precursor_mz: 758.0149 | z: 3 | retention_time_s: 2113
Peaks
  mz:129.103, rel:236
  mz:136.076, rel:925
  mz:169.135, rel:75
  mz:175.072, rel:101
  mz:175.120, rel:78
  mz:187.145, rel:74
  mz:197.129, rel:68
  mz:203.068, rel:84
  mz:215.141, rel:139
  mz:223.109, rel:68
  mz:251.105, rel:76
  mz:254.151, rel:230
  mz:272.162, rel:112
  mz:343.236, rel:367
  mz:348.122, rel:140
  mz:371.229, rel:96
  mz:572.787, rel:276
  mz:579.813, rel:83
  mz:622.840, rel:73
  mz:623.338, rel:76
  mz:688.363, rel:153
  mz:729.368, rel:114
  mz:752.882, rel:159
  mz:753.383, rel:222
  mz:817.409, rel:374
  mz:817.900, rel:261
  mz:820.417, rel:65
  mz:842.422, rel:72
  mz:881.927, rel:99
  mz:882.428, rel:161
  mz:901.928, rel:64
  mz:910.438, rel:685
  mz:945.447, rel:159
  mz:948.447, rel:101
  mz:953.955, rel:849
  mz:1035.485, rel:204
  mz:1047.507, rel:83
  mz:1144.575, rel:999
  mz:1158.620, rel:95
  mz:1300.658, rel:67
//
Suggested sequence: DSYSGEEEMFNLVHAMRTR
Chance of being right: 99%
Modified residues: none; Elemental formula: C95H146N28O33S2; Calculated mass: 2271.0049 Da; Explained intensity: 57%; Bond coverage: 9 of 18; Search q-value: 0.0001; From protein: fructose-bisphosphate aldolase (DEACI_0562, A0A8S0WYF7); Position in protein: 49-67; Organism: Acididesulfobacillus acetoxydans; Precursor neutral mass: 2271.023 Da
What each peak is: 136.08 (imm(Y)), 175.07 (a2), 175.12 (y1), 203.07 (b2), 223.11 (internal SY-CO), 251.11 (internal SY), 348.12 (b3-H2O), 622.84 (y10^2), 623.34 (y10^2 isotope), 688.36 (y11^2), 752.88 (y12^2), 753.38 (y12^2 isotope), 817.41 (y13^2), 881.93 (y14^2), 882.43 (y14^2 isotope), 901.93 (y15-NH3^2), 910.44 (y15^2), 945.45 (y16-NH3^2), 953.96 (y16^2), 1035.49 (y17^2)
Likely interfering peptide: LTGVPVEEMLEAAR, 2+, precursor 757.90. Ions: 215.14 (b2), 272.16 (b3), 371.23 (b4), 948.45 (y8), 1144.58 (y10), 1300.66 (y12)

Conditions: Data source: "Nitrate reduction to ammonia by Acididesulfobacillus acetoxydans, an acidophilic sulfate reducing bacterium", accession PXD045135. The analysed material came from Acididesulfobacillus acetoxydans. The sample: strain: DSM 29876; material: cells; medium: anoxic basal medium with glycerol and yeast extract; time: mid-exponential phase; treatment: sulfate as electron acceptor (20 mM sulfate). Digested with trypsin. Mass spectrometer Orbitrap Exploris 480, fragmentation HCD.